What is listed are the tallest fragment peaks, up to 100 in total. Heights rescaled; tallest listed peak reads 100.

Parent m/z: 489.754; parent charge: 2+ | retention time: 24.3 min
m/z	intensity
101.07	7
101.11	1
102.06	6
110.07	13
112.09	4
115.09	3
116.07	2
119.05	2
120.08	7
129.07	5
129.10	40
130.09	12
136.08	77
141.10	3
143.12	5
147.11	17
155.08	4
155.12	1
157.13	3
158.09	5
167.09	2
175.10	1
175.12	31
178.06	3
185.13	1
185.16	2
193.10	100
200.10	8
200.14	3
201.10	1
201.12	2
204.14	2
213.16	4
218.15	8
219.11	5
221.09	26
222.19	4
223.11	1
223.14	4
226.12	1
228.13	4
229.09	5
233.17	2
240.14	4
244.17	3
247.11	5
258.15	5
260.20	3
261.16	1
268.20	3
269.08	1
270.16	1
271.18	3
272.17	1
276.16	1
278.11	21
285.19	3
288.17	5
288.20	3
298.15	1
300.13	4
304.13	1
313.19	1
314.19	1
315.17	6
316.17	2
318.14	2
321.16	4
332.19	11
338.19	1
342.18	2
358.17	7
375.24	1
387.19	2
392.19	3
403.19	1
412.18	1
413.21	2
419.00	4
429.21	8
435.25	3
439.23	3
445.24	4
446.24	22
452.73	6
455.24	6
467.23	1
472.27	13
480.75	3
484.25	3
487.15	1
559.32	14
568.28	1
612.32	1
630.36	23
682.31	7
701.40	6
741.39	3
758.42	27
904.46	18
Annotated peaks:
  101.07 internal GA-CO
  101.11 imm K
  129.07 internal GA
  129.10 y1-H2O
  130.09 y1-NH3
  136.08 imm Y
  147.11 y1
  157.13 internal AI-CO
  185.13 internal AI
  193.10 a2
  200.10 internal GAA
  200.14 y2-H2O
  201.10 internal NN-CO
  201.12 y2-NH3
  218.15 y2
  221.09 b2
  228.13 internal IN
  229.09 internal NN
  278.11 b3
  300.13 internal NNA
  313.19 internal GAAI
  314.19 y3-H2O
  315.17 y3-NH3
  332.19 y3
  342.18 internal INN
  413.21 internal AINN
  429.21 y4-NH3
  446.24 y4
  452.73 y9-NH3^2+
  480.75 precursor-H2O^2+
  559.32 y5
  630.36 y6
  701.40 y7
  741.39 y8-NH3
  758.42 y8
  904.46 y9-NH3
Peptide: GYGAAINNAK
Probability: 99%
Modified residues: none; Molecular formula: C42H67N13O14; Backbone bonds with an ion: 8 of 9; Species: Homo sapiens; Neutral mass: 977.493 Da; Order not fixed by the main ion series: G1-Y2

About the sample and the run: Sample origin: Homo sapiens. Recorded for this sample: material: liver tissue; method: LC-MS/MS, Q Exactive HF. The technique used to fragment the peptides was HCD.